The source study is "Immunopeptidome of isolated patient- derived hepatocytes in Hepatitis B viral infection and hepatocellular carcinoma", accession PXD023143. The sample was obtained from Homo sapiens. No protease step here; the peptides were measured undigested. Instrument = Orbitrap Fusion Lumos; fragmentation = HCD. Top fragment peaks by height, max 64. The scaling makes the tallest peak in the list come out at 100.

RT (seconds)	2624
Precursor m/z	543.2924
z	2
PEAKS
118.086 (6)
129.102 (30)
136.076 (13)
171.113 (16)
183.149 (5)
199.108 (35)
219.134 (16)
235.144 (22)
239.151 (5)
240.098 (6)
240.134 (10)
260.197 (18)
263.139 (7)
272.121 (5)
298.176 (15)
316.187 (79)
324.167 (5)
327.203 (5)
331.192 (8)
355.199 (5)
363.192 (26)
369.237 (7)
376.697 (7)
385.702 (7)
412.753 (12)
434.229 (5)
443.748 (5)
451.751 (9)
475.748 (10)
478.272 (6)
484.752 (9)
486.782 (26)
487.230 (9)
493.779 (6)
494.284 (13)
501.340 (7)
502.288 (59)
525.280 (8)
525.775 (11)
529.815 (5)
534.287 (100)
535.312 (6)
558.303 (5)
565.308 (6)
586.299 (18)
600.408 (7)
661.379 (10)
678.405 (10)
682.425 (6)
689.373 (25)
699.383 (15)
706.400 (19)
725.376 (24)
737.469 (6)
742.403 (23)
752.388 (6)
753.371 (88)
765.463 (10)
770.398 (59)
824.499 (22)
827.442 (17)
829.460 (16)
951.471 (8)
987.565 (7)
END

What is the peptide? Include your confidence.
QQM[Oxidation]RPIPTV
Estimated probability: 0.99
Next best: -

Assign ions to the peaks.
- precursor-H2O^2, 534.287
- b_6-NH3, 753.371
- y_3, 316.187
- b_6, 770.398
- internal PT, 199.108
- a_6, 742.403
- b_6-CH4SO, 706.400
- y_2, 219.134
- internal PT-CO, 171.113
- y_7, 829.460
- y_3-H2O, 298.176
- b_8-H2O^2, 475.748
- y_7-CH4SO, 765.463
- b_8^2, 484.752
- b_8-NH3, 951.471
- b_6-H2O^2, 376.697
- b_6^2, 385.702
- b_6-H2O, 752.388
- y_6, 682.425
- b_2-NH3, 240.098
- y_1, 118.086
- b_4-NH3^2, 272.121
- b_7^2, 434.229
Likely co-fragmented peptide: VYSHVIQKL (2+, m/z 543.82): y_2 260.197, b_2 263.139, b_4 487.230, y_4 501.340, b_5 586.299, y_5 600.408, b_6 699.383, y_6 737.469, y_7 824.499, b_7 827.442, y_8 987.565